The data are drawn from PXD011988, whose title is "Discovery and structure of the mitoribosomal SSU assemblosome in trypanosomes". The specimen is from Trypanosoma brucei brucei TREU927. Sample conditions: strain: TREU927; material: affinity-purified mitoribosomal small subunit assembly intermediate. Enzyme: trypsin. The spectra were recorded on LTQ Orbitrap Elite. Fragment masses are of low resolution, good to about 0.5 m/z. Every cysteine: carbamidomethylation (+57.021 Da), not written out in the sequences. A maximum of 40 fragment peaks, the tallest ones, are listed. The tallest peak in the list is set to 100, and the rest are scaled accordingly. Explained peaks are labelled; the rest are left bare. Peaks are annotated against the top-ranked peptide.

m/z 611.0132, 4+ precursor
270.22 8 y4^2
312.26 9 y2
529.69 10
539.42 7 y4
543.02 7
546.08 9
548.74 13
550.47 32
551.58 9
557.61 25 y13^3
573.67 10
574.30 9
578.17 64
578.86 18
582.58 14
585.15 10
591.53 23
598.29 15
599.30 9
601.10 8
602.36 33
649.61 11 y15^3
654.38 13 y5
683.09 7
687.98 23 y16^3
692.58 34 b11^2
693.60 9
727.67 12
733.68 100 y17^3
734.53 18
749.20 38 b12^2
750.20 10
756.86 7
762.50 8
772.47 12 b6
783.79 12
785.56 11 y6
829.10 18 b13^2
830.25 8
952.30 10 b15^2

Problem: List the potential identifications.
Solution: DQHDFEQRPDDICMDNLHR (99%)

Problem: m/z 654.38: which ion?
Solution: m/z 654.38 is assigned as y5, that is, the last 5 residues (DNLHR), charge 1+.

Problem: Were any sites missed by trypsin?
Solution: None were missed.

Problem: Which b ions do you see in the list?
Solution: b6, b11, b12, b13 and b15.

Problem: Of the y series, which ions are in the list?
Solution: y2, y4, y5, y6, y13, y15, y16 and y17.